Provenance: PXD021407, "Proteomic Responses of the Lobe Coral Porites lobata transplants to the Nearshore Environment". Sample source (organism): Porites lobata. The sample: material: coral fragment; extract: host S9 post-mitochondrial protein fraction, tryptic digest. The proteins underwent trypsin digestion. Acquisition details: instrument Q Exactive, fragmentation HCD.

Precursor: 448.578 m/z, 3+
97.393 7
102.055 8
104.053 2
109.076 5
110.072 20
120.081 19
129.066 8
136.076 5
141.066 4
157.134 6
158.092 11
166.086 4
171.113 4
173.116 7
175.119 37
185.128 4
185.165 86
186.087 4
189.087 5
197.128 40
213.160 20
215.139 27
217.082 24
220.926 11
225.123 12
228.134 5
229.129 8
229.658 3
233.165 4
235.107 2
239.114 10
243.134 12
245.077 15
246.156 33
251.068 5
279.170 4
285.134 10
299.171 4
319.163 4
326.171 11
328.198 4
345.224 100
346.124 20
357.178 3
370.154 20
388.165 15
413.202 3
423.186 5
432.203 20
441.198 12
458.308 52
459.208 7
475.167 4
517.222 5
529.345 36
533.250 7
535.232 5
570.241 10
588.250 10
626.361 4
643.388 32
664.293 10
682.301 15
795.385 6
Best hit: EITDELNALVAR 99%
PTMs: none | Cleavages seen: 9 of 11 | Source protein: phosphoenolpyruvate carboxykinase (GTP) (PLOB_00004381, A0ABN8QBF0) | Residues: 611-622 | Protein's organism: Porites lobata | Observed mass: 1342.712 Da | Order not shown by the fragments: E1-I2, T3-D4
Peaks accounted for: {"a1": 102.06, "int AL-CO": 157.13, "y1-NH3": 158.09, "int VA": 171.11, "y3^2+": 173.12, "y1": 175.12, "int AL": 185.13, "int LV-CO": 185.17, "int NA": 186.09, "int TD-CO": 189.09, "int LV": 213.16, "a2": 215.14, "int TD": 217.08, "b2-H2O": 225.12, "int LN": 228.13, "y2-NH3": 229.13, "y4^2+": 229.66, "b2": 243.13, "int DE": 245.08, "y2": 246.16, "int LNA": 299.17, "b3-H2O": 326.17, "y3-NH3": 328.20, "y3": 345.22, "int TDE": 346.12, "int ELN": 357.18, "b4-H2O": 441.20, "y4": 458.31, "b4": 459.21, "y5": 529.35, "b5-H2O": 570.24, "b5": 588.25, "y6-NH3": 626.36, "y6": 643.39}